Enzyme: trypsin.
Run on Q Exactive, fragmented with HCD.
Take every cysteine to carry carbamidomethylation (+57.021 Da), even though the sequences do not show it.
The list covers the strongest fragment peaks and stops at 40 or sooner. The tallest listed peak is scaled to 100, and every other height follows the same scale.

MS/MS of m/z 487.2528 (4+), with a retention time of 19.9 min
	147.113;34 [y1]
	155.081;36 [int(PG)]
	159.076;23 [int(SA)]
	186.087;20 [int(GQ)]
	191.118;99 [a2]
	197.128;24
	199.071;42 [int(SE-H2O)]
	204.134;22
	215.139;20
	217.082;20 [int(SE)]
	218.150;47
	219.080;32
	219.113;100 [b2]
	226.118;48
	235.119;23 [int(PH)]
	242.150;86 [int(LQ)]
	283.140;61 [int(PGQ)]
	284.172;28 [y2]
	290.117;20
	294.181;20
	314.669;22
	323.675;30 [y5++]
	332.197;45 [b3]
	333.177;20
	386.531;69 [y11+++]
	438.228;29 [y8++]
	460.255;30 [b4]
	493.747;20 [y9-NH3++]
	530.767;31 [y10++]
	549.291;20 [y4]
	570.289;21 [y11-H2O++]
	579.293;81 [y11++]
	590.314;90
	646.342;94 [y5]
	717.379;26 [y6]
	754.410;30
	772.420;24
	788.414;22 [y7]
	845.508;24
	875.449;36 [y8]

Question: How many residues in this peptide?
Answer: Residue count: 18.

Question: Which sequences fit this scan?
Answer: AFLQISEPGQSAAPHQHK, probability 99%

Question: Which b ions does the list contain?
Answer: b2, b3 and b4.

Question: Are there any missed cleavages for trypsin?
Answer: Count: 0.

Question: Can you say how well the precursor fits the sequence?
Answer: Error +0.8 ppm vs. calculated m/z 487.2524.

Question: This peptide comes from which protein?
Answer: Chaperone protein HscA homolog (hscA, B6EGX9), residues 2 to 19.